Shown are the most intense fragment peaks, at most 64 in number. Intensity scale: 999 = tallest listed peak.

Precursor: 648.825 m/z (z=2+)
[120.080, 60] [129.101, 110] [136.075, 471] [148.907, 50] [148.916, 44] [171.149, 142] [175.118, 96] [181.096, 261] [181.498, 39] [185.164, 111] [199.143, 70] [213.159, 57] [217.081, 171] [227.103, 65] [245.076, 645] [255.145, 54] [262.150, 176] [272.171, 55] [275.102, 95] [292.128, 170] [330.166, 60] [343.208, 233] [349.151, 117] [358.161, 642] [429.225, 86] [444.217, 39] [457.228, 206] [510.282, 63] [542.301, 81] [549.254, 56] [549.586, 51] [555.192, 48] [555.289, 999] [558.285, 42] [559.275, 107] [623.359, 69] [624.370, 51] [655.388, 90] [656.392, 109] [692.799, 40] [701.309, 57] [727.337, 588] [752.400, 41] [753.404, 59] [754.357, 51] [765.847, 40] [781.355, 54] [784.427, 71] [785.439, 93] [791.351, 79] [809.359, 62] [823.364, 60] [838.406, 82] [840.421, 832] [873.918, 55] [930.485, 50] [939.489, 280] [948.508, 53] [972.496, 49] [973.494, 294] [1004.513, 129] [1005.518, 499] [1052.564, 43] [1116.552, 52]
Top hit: DELVLGDPDAPR
Confidence in the match: 0.99
Lower-ranked matches: -
Molecular formula: C55H89N15O21
Calculated mass: 1295.6357 Da
Matched intensity: 52%
Protein: Protoporphyrinogen oxidase (KIW84_064321, A0A9D5A5Z7)
Residues: 141-152
Protein's organism: Pisum sativum
Order not fixed by the main ion series: D1-E2, G6-D7, P8-D9
Fragment ions:
175.118	y1+
185.164	internal-LV-CO
213.159	internal-LV
217.081	a2+
245.076	b2+
255.145	y2-NH3+
272.171	y2+
330.166	a3+
343.208	y3+
358.161	b3+
457.228	b4+
555.289	y5+
727.337	y7+
840.421	y8+
939.489	y9+
1052.564	y10+

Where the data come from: The sample was obtained from Lathyrus oleraceus. The sample: material: chloroplast membrane fraction; extract: sucrose gradient membrane fraction, in-gel tryptic digest. Digestion: trypsin. The measurements were made on Orbitrap Eclipse.